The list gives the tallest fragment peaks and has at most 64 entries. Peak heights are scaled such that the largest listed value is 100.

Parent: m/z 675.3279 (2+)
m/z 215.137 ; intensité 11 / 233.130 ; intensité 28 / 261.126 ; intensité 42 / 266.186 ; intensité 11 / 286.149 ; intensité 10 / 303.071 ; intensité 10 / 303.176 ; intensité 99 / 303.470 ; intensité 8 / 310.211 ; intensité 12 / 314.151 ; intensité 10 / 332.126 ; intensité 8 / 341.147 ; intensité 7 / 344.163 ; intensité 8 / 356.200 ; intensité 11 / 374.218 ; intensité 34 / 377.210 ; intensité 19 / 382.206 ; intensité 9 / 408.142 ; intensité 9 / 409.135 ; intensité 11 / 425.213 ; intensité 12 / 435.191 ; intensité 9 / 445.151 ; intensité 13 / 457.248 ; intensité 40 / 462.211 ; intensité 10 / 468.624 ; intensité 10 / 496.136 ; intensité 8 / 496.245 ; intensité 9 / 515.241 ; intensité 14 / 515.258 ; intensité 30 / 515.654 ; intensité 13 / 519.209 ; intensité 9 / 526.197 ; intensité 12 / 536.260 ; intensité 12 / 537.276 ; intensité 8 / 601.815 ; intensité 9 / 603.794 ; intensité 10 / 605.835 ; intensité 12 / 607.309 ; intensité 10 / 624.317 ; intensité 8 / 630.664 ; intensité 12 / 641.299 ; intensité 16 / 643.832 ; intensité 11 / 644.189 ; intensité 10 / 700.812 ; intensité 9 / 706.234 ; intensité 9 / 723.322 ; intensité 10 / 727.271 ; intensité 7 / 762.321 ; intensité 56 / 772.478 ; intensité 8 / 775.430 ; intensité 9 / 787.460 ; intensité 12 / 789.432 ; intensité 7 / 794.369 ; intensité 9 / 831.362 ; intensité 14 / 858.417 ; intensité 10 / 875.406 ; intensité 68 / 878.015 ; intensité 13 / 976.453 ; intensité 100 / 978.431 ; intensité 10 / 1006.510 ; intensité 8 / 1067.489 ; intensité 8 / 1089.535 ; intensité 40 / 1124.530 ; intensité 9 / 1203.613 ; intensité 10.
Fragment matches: 215.14 (int. LT), 233.13 (a2), 261.13 (b2), 286.15 (y2-NH3), 303.18 (y2), 310.21 (b3-CH4SO), 341.15 (int. PDQ), 356.20 (b3-H2O), 457.25 (b4-H2O), 515.26 (y4), 601.82 (y10++), 762.32 (y6), 875.41 (y7), 976.45 (y8), 1089.54 (y9)
Top hit: M(ox)ILTLSC(cam)PDQR - secure
PTMs: oxidation on M1 and carbamidomethylation on C7 | Theoretical neutral mass: 1348.6479 Da | Explained intensity: 51% | Backbone bonds with an ion: 7 of 10 | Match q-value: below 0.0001 | Measured neutral mass: 1348.641 Da

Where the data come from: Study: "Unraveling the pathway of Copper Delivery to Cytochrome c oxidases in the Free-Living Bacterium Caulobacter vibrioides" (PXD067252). The sample is from Caulobacter vibrioides NA1000. Experimental condition: strain: NA1000; material: whole cells. The digestion used trypsin. The instrument in this experiment was timsTOF Pro.